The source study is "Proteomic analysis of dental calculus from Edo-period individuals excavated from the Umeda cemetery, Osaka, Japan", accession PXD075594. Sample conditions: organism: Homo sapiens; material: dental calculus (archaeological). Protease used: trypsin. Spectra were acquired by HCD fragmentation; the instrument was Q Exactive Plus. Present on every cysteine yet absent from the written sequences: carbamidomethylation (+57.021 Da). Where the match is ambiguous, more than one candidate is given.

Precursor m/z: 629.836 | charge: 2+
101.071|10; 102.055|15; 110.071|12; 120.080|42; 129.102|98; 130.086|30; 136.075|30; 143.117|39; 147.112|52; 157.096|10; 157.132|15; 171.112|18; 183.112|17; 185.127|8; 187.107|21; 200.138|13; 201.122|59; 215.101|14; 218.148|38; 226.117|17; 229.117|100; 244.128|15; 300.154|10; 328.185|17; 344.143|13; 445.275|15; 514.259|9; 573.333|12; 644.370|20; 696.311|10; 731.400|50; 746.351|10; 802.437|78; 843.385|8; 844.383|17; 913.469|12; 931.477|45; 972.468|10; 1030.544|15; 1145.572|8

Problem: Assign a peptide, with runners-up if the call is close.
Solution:
1. LDVEASAQNIAK (secure, 99%)

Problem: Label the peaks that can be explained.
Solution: 229.117 b2 | 129.102 y1-H2O | 802.437 y8 | 201.122 a2 | 147.112 y1 | 731.400 y7 | 931.477 y9 | 218.148 y2 | 130.086 y1-NH3 | 187.107 int DV-CO | 644.370 y6 | 328.185 b3 | 1030.544 y10 | 102.055 E immonium | 445.275 y4 | 157.132 int IA-CO | 215.101 int DV | 200.138 y2-H2O | 344.143 int DVE | 573.333 y5 | 913.469 y9-H2O | 300.154 int VEA | 101.071 Q immonium | 1145.572 y11 | 185.127 int IA

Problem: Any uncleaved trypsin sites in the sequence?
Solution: No missed cleavages.